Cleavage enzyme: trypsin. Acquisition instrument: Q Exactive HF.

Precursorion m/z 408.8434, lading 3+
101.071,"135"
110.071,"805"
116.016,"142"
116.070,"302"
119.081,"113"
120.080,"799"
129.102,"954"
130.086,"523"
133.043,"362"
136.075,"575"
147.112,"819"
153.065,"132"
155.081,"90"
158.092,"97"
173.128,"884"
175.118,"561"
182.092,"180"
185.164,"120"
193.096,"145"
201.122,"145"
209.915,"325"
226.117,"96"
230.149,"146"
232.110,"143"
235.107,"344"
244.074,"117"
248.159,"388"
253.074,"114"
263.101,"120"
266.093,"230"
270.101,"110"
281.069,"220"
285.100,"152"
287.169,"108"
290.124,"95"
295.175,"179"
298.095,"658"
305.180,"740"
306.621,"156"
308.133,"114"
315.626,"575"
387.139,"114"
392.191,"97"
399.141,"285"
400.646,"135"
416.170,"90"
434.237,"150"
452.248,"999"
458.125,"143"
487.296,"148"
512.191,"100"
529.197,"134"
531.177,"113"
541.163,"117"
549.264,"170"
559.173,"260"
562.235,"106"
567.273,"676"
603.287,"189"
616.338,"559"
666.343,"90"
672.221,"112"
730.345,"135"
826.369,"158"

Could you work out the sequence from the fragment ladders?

The precursor has m/z 408.8434 and charge 3+, which gives a neutral mass of 1223.508 Da.

In the y series, reading runs from the C-terminus and begins at water plus a proton (19.018):
y1 147.112: +128.094 = K
y2 248.159: +101.047 = T
y3 305.180: +57.021 = G
y4 452.248: +147.068 = F
y5 567.273: +115.025 = possibly D
y6 666.343: +99.070 = V
y7 826.369: +160.026 = C(+57.02)
From the last y ion to the intact peptide (MH+): 398.15 = an unread stretch

b fragments, read from the N-terminus, starting with one proton (1.007):
b(n) 399.141: +398.134 = an unread stretch
b(n) 559.173: +160.032 = C(+57.02)

What the steps support is [398.134 Da]C(+57.02)V[115.025 Da]FGTK; they leave the rest open.

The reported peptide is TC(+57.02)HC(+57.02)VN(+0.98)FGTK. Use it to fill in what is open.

TC(+57.02)H accounts for the 398.134 gap (calc. 398.137).
N(+0.98) accounts for the 115.025 gap (calc. 115.027).
Peptide mass: 1223.506 Da (calculated).

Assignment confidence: high
Peak annotations: 110.07 [immonium H], 116.07 [y2-NH3++], 120.08 [immonium F], 129.10 [y1-H2O+], 130.09 [y1-NH3+], 133.04 [immonium C(cam)], 147.11 [y1+], 230.15 [y2-H2O+], 235.11 [int N(+0.98)F-CO], 244.07 [b2-H2O+], 248.16 [y2+], 263.10 [int N(+0.98)F], 270.10 [int C(+57.02)H-CO], 287.17 [y3-H2O+], 298.10 [int C(+57.02)H], 305.18 [y3+], 387.14 [b6++], 399.14 [b3+], 434.24 [y4-H2O+], 452.25 [y4+], 458.13 [int C(+57.02)HC(+57.02)], 512.19 [int HC(+57.02)VN(+0.98)], 531.18 [a4+], 541.16 [b4-H2O+], 549.26 [y5-H2O+], 559.17 [b4+], 562.24 [y9++], 567.27 [y5+], 666.34 [y6+], 826.37 [y7+]